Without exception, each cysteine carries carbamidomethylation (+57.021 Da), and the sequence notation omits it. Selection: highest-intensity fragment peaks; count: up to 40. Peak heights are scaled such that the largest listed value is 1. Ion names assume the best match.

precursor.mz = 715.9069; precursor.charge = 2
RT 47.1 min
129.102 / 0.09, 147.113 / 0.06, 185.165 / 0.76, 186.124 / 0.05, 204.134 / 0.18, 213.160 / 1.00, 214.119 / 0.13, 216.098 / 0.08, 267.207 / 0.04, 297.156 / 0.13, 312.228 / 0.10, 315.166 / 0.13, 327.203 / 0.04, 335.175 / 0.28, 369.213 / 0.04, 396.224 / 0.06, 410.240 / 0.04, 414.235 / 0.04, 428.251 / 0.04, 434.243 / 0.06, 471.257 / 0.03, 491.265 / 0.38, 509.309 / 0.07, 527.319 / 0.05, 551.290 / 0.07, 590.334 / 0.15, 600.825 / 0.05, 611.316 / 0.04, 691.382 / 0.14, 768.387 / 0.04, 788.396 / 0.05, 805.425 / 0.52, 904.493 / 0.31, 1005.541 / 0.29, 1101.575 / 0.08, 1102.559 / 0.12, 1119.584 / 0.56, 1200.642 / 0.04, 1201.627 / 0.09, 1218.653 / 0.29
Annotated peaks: 147.11 y1 +K, 204.13 y2 +G, 335.18 y3 +M, 434.24 y4 +V, 491.27 y5 +G, 590.33 y6 +V, 691.38 y7 +T, 805.43 y8 +N, 904.49 y9 +V, 1005.54 y10 +T, 1119.58 y11 +N, 1218.65 y12 +V, 213.16 b2 +VL, 312.23 b3 +V, 527.32 b5 +NT, 129.10 y1-H2O, 186.12 y2-H2O, 788.40 y8-NH3, 1101.58 y11-H2O, 1102.56 y11-NH3, 551.29 y11-H2O^2+, 1200.64 y12-H2O, 1201.63 y12-NH3, 600.83 y12-H2O^2+, 509.31 b5-H2O, 185.17 a2, 214.12 internal VN, 216.10 internal NT, 297.16 internal VNT-H2O, 315.17 internal VNT, 327.20 internal LVN, 414.24 internal VNTV, 428.25 internal LVNT
Suggested sequence: VLVNTVNTVGVMGK
Confidence in the match: very strong, 99%
Mods: none
Intensity explained: 96%
Cleavages seen: 12 of 13
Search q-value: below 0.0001
Order not fixed by the main ion series: V1-L2

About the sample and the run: Organisms in this study: Sulfurospirillum multivorans and Sulfurospirillum cavolei NBRC 109482. Cells lysed by bead mill; crude extract run briefly into SDS gel, band excised, reduced, alkylated, trypsin digested, ZipTip desalted; nano-LC C18 90 min gradient, Orbitrap Fusion DDA with HCD. Sample details: material: cells; extract: crude extract, short SDS gel cleanup. Protease used: trypsin. For these measurements the instrument was Orbitrap Fusion and fragmentation was done by HCD.